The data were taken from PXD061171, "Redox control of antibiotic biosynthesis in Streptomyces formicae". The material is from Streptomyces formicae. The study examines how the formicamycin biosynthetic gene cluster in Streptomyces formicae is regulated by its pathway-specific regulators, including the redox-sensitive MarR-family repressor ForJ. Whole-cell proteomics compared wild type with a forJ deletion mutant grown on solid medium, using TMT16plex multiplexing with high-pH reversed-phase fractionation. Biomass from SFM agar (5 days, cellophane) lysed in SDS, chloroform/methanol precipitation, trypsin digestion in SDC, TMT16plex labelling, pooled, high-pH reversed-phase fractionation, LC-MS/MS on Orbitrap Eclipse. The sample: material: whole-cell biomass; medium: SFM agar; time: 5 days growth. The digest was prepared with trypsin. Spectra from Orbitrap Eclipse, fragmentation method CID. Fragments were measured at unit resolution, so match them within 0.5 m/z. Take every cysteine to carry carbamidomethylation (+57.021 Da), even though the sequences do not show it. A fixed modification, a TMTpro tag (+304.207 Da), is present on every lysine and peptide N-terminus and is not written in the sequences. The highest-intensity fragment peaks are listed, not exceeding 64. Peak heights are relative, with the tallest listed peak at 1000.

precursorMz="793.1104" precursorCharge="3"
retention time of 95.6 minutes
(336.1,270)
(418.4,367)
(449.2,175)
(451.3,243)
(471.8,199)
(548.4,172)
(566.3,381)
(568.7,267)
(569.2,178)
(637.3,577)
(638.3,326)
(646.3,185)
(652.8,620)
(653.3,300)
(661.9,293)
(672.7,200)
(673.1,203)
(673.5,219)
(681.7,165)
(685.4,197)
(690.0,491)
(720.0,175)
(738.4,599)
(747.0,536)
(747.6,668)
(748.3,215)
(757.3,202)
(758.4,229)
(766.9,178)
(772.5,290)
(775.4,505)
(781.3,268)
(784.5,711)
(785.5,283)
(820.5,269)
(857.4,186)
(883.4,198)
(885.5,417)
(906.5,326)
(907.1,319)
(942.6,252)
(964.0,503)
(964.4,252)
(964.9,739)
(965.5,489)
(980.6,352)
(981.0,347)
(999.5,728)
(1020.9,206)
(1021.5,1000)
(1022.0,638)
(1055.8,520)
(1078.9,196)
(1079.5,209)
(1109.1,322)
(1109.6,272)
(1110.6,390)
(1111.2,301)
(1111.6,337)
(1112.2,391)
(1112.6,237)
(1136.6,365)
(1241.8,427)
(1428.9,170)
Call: LPAVSLGLWHNFGDDK
Match confidence: 0.99
Mods: only the fixed ones; Share of listed intensity explained: 37%; Measured neutral mass: 2376.309 Da; Order taken from the database: P2-V4, L6-G7, N11-F12, G13-D14
Peak annotations:
m/z 418.4: b1
m/z 451.3: y1
m/z 471.8: b7(2+)
m/z 548.4: y2-H2O
m/z 566.3: y2
m/z 568.7: y7(2+)
m/z 661.9: y8(2+)
m/z 685.4: b4
m/z 690.0: b10(2+)
m/z 738.4: y4
m/z 747.0: y10(2+) or b11(2+)
m/z 772.5: b5
m/z 820.5: b12(2+)
m/z 885.5: y5 or b6
m/z 906.5: b14(2+)
m/z 942.6: b7
m/z 964.0: b15(2+)
m/z 980.6: y15(2+)
m/z 999.5: y6
m/z 1055.8: b8
m/z 1136.6: y7
m/z 1241.8: b9